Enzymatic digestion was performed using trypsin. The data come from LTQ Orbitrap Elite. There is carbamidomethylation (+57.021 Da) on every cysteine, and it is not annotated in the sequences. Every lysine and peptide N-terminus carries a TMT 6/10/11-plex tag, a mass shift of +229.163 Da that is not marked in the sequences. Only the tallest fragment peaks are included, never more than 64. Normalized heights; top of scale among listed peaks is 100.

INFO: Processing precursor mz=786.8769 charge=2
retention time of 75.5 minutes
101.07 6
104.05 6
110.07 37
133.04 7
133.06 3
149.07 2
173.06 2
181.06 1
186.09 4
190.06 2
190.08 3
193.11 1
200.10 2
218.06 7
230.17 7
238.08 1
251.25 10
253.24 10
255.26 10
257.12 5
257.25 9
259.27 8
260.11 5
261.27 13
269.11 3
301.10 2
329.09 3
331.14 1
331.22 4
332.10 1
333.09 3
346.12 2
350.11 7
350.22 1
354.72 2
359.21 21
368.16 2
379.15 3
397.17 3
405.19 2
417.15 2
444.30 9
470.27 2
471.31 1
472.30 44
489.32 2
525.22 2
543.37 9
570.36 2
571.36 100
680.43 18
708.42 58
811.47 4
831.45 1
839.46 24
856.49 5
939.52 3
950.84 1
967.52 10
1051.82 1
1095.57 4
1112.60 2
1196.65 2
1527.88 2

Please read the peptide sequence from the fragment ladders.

The precursor ion at m/z 786.8769 carries charge 2+, so its neutral mass is 1571.739 Da.

y series read C-terminus first; origin at water plus a proton (19.018):
y1 133.06: +114.04 = N
y2 190.08: +57.02 = G
y3 350.11: +160.03 = C(+57.02)
Spacing between the final y ion and MH+: 1222.64 = a gap that this step does not resolve

From a start of one proton (1.007), the b ions read from the N-terminal end:
b1 359.21: +358.20 = E with the terminal +229.16
b2 472.30: +113.09 = L/I
b3 571.36: +99.06 = V
b4 708.42: +137.06 = H
b5 839.46: +131.04 = M
b6 967.52: +128.06 = Q
b ion 1095.57: +128.05 = a gap that could be Q, or A + G

Between the cleavages of b 1095.57 and y 350.11, by the precursor mass: 128.07 = Q

These steps get as far as ELVHMQ<128.05>QCGN, leaving the gaps open. Read L as L or I.

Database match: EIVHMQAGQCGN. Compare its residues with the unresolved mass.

128.05 = AG (calculated 128.059)
The peptide's calculated mass is 1571.739 Da.

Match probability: 0.99
Peak identities: {"y1+ +N": 133.06, "y2+ +G": 190.08, "y3+ +C": 350.11, "b1+ +E": 359.21, "b2+ +I": 472.30, "b3+ +V": 571.36, "b4+ +H": 708.42, "b5+ +M": 839.46, "b6+ +Q": 967.52, "b8+ +AG": 1095.57, "y2-NH3+": 173.06, "y3-H2O+": 332.10, "y3-NH3+": 333.09, "a1+": 331.22, "a2+": 444.30, "a3+": 543.37, "a4+": 680.43, "a5+": 811.47, "a6+": 939.52, "internal GQ": 186.09, "internal CG-CO": 190.06, "internal QA": 200.10, "internal CG": 218.06, "internal QAG": 257.12, "internal MQ": 260.11, "internal HM": 269.11, "internal MQA": 331.14, "internal GQC": 346.12, "internal IVH": 350.22, "internal HMQ": 397.17, "internal AGQC": 417.15, "immonium Q": 101.07, "immonium M": 104.05, "immonium H": 110.07, "immonium C(cam)": 133.04, "tag ion": 230.17}